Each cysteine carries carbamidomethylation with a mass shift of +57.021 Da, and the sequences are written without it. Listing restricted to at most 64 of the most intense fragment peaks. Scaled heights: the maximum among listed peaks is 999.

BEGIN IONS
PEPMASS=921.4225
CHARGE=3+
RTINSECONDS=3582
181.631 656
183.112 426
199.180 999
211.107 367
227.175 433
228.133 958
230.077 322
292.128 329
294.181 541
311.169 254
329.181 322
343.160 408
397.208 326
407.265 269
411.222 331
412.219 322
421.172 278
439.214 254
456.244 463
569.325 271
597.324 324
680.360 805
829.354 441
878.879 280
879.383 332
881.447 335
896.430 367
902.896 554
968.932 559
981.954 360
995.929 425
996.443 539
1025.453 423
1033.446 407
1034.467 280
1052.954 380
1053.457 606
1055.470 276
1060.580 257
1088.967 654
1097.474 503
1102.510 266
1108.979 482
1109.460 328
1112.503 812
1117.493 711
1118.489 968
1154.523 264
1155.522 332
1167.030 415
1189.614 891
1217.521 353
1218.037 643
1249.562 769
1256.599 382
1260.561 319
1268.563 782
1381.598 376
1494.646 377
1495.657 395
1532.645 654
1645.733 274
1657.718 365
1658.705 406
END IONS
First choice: LNTTVENWFYNMHSETDGSELFK, probability 0.90
Mods: none | Mass error: +4.6 ppm | Matched intensity: 41% | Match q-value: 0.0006 | From protein: Nucleoporin NUP120 (NUP120, P35729) | Protein positions: 486-508 | Organism: Saccharomyces cerevisiae | Residues the ladder does not order: L1-N2, N11-M12, S14-E15, T16-D17, G18-E20, F22-K23
Identified fragments:
ion	m/z
b2-NH3	211.107
b2	228.133
y2	294.181
b3-H2O	311.169
b3	329.181
int(VEN)	343.160
y3	407.265
b4-H2O	412.219
y6	680.360
y14²⁺	829.354
y8	896.430
y15²⁺	902.896
y16²⁺	995.929
b17-NH3²⁺	1033.446
y17²⁺	1052.954
y17²⁺ isotope	1053.457
y18-NH3²⁺	1108.979
y10	1112.503
y18²⁺	1117.493
y19²⁺	1167.030
y20²⁺	1217.521
y11	1249.562
y13	1494.646
b12-H2O	1495.657
y14	1657.718

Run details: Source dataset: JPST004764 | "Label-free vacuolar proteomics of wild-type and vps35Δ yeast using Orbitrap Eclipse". Sample species: Saccharomyces cerevisiae. Vacuole isolation from stationary-phase cells; digestion with the Preomics iST kit; label-free DDA on an Orbitrap Eclipse with FAIMS (-45/-65 V); Proteome Discoverer search against UniProt yeast, 1% FDR. Experimental condition: strain: BY4741; material: isolated vacuoles; genotype: vps35 deletion; time: stationary phase. Digestion was done with trypsin. Which instrument and fragmentation? Orbitrap Eclipse and HCD.